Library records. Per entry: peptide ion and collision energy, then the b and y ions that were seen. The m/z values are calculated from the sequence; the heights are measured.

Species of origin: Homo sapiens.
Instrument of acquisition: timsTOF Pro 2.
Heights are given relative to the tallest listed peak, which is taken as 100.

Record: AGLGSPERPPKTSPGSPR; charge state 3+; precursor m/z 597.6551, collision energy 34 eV
(299.17, 41) = b4
(416.23, 48) = y4
(512.28, 63) = y10^2+
(513.28, 54) = y5
(590.33, 8) = y11^2+
(600.31, 8) = y6
(701.36, 20) = y7
(703.38, 43) = y13^2+
(746.90, 20) = y14^2+
(775.41, 100) = y15^2+
(831.95, 11) = y16^2+
(860.46, 42) = y17^2+
(926.51, 31) = y9
(1023.56, 17) = y10
(1191.65, 38) = b12

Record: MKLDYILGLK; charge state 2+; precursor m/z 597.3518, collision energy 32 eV
(317.22, 50) = y3
(373.23, 52) = b3
(430.30, 51) = y4
(543.39, 25) = y5
(651.32, 74) = b5
(706.45, 48) = y6
(764.40, 55) = b6
(821.48, 56) = y7
(934.56, 100) = y8
(1062.66, 11) = y9

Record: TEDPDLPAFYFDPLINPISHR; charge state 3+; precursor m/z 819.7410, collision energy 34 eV
(231.10, 10) = b2
(312.18, 58) = y2
(346.12, 40) = b3
(399.21, 8) = y3
(443.18, 21) = b4
(512.29, 40) = y4
(523.81, 52) = y9^2+
(558.20, 24) = b5
(609.35, 69) = y5
(654.86, 19) = y11^2+
(671.29, 48) = b6
(723.39, 44) = y6
(809.92, 46) = y13^2+
(836.47, 46) = y7
(893.97, 100) = y15^2+
(949.56, 8) = y8
(950.51, 46) = y16^2+
(986.45, 9) = b9
(1046.61, 39) = y9
(1056.55, 37) = y18^2+
(1114.06, 8) = y19^2+
(1149.51, 9) = b10
(1161.64, 48) = y10
(1308.71, 19) = y11
(1411.61, 20) = b12

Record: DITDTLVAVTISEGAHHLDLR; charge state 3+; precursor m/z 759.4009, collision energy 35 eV
(229.12, 55) = b2
(288.20, 68) = y2
(330.17, 18) = b3
(403.23, 38) = y3
(431.24, 31) = y7^2+
(445.19, 31) = b4
(459.75, 28) = y8^2+
(516.31, 18) = y4
(524.27, 63) = y9^2+
(546.24, 34) = b5
(567.79, 18) = y10^2+
(624.33, 34) = y11^2+
(653.37, 43) = y5
(659.32, 50) = b6
(674.85, 85) = y12^2+
(724.39, 25) = y13^2+
(758.39, 18) = b7
(759.90, 100) = y14^2+
(790.43, 47) = y6
(809.44, 16) = y15^2+
(829.43, 17) = b8
(861.47, 8) = y7
(865.98, 48) = y16^2+
(916.50, 37) = y17^2+
(918.49, 53) = y8
(928.50, 21) = b9
(974.02, 37) = y18^2+
(1024.54, 59) = y19^2+
(1047.53, 19) = y9
(1134.57, 31) = y10
(1247.65, 8) = y11
(1348.70, 16) = y12
(1447.77, 8) = y13
(1518.80, 22) = y14

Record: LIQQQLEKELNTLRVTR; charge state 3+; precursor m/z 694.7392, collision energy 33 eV
(276.17, 76) = y2
(322.71, 47) = y5^2+
(355.23, 100) = b3
(373.24, 85) = y6^2+
(483.29, 92) = b4
(486.80, 89) = y8^2+
(551.32, 29) = y9^2+
(611.35, 51) = b5
(612.35, 62) = b10^2+
(615.37, 32) = y10^2+
(679.89, 34) = y11^2+
(736.43, 63) = y12^2+
(800.46, 54) = y13^2+
(859.51, 13) = y7
(864.49, 29) = y14^2+
(928.52, 78) = y15^2+
(954.55, 43) = b16^2+
(972.59, 13) = y8
(985.06, 30) = y16^2+
(1229.73, 47) = y10

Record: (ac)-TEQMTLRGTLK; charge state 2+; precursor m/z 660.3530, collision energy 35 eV
(260.20, 57) = y2
(361.24, 52) = y3
(401.17, 52) = b3
(418.27, 41) = y4
(532.21, 67) = b4
(574.37, 11) = y5
(687.45, 44) = y6
(788.50, 100) = y7
(902.44, 11) = b7
(919.54, 52) = y8
(959.46, 11) = b8
(1047.60, 47) = y9
(1060.51, 63) = b9
(1173.59, 13) = b10

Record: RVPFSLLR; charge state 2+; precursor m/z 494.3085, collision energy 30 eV
(256.18, 22) = b2
(288.20, 9) = y2
(401.29, 18) = y3
(488.32, 43) = y4
(500.30, 29) = b4
(587.33, 44) = b5
(635.39, 29) = y5
(700.41, 61) = b6
(732.44, 100) = y6
(813.50, 38) = b7
(831.51, 26) = y7

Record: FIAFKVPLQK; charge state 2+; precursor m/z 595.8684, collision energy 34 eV
(261.16, 100) = b2
(332.20, 54) = b3
(485.31, 64) = y4
(584.38, 34) = y5
(706.43, 34) = b6
(712.47, 40) = y6
(859.54, 34) = y7
(930.58, 96) = y8

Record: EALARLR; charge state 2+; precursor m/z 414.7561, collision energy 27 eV
(201.09, 77) = b2
(288.20, 14) = y2
(385.21, 93) = b4
(444.30, 16) = y3
(628.43, 100) = y5
(654.39, 88) = b6
(699.46, 70) = y6

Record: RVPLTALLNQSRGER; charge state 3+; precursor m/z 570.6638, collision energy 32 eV
(361.18, 16) = y3
(376.24, 18) = b7^2+
(432.79, 45) = b8^2+
(466.31, 71) = b4
(480.25, 100) = y8^2+
(567.36, 79) = b5
(572.32, 18) = y10^2+
(604.32, 34) = y5
(622.84, 79) = y11^2+
(638.40, 71) = b6
(675.40, 48) = b12^2+
(679.38, 89) = y12^2+
(703.91, 95) = b13^2+
(727.91, 52) = y13^2+
(732.37, 18) = y6
(751.48, 69) = b7
(768.44, 32) = b14^2+
(777.44, 60) = y14^2+
(864.57, 16) = b8
(1193.70, 73) = b11
(1244.67, 77) = y11